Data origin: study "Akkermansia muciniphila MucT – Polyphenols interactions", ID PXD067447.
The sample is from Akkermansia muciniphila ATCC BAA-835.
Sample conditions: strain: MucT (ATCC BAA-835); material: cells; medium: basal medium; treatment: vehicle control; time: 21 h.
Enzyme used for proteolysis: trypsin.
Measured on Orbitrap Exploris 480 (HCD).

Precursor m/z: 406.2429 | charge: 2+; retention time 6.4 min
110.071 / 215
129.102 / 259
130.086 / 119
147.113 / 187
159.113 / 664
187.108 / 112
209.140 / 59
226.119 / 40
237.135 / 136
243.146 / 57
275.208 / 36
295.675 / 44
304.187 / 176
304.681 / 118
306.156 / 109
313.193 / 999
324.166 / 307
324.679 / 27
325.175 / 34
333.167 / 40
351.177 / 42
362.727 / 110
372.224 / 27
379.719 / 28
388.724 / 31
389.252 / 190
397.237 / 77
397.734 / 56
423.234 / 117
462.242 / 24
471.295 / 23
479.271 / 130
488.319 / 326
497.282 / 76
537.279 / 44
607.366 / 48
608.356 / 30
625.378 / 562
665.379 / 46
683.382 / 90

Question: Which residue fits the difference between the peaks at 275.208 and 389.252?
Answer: Here the gap is 114.044, a match for asparagine (N) with its residue mass of 114.043.

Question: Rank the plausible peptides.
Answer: SVHVNKK
Chance of being right: 99%

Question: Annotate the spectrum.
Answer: [(110.071, "H immonium"), (129.102, "y1-H2O"), (130.086, "y1-NH3"), (147.113, "y1"), (159.113, "a2"), (187.108, "b2"), (209.140, "int VH-CO"), (237.135, "int VH"), (243.146, "int NK"), (275.208, "y2"), (304.681, "y5-NH3++"), (306.156, "b3-H2O"), (313.193, "y5++"), (324.166, "b3"), (324.679, "b6-NH3++"), (351.177, "int HVN"), (362.727, "y6++"), (372.224, "y3-NH3"), (389.252, "y3"), (397.237, "p-H2O++"), (397.734, "p-NH3++"), (423.234, "b4"), (471.295, "y4-NH3"), (479.271, "int HVNK"), (488.319, "y4"), (537.279, "b5"), (608.356, "y5-NH3"), (625.378, "y5"), (665.379, "b6")]

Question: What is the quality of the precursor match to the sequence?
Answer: Calc. m/z 406.2429, error +0.1 ppm.

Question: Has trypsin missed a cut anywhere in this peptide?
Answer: The sequence shows 1: after K6.

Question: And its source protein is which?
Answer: Small ribosomal subunit protein uS10 (rpsJ, B2UMU1), residues 54 to 60.